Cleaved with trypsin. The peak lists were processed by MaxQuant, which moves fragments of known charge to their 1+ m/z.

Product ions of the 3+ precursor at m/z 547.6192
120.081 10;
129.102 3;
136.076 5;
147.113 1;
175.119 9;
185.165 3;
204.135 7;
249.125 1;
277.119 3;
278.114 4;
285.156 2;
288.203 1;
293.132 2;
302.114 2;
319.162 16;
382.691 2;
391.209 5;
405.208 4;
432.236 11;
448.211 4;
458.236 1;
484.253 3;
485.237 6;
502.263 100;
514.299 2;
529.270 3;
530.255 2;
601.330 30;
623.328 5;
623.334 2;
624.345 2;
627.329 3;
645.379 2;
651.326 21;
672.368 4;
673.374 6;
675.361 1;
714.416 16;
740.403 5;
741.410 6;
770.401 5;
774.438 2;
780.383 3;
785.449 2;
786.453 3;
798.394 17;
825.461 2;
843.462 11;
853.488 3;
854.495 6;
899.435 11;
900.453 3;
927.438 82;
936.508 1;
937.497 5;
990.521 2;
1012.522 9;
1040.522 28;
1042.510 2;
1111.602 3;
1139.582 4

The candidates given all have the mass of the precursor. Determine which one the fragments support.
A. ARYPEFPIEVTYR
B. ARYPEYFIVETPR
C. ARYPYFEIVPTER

The answer is C. Counting the matched b and y ions gives 3 for A, 8 for B and 13 for C.

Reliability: 0.99
Interpreted peaks: 175.12 y1+ +R, 405.21 y3+ +TE, 502.26 y4+ +P, 601.33 y5+ +V, 714.42 y6+ +I, 843.46 y7+ +E, 990.52 y8+ +F, 391.21 b3+ +ARY, 651.33 b5+ +PY, 798.39 b6+ +F, 927.44 b7+ +E, 1040.52 b8+ +I, 1139.58 b9+ +V, 484.25 y4-H2O+, 485.24 y4-NH3+, 780.38 b6-H2O+, 623.33 a5+, 770.40 a6+, 1012.52 a8+, 1111.60 a9+, 249.13 int(FE-CO), 277.12 int(FE), 120.08 Imm-F, 136.08 Imm-Y